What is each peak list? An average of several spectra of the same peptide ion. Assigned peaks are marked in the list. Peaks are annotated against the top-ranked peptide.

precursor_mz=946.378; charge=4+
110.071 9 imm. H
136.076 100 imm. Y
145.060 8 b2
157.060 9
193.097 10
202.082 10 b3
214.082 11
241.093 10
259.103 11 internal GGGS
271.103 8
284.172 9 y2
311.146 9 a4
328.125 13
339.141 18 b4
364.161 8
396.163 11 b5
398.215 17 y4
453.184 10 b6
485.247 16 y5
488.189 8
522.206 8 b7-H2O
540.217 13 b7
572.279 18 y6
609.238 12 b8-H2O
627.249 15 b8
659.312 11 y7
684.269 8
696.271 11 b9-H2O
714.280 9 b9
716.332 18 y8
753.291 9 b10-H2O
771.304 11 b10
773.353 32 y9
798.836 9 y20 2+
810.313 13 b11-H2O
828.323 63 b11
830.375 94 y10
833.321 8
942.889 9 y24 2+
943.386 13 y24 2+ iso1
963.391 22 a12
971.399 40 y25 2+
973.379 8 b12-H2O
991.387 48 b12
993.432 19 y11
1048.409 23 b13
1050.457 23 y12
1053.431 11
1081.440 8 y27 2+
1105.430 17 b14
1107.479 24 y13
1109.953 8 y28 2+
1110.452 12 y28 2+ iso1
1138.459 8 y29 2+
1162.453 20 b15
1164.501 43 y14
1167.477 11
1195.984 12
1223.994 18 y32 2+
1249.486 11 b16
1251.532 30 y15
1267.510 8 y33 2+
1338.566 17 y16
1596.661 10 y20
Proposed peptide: SGGHGGSSSGGYGGGSSGGGGGGYGGGSSGGGSSSGGGYGGGSSSGGHK 0.99
Molecular formula: C145H212N54O67
Theoretical neutral mass: 3781.4842 Da
Source protein: Keratin, type I cytoskeletal 10 (KRT10, P13645)
Position in protein: 519-567

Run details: Organism(s): Homo sapiens. Fragmentation | HCD.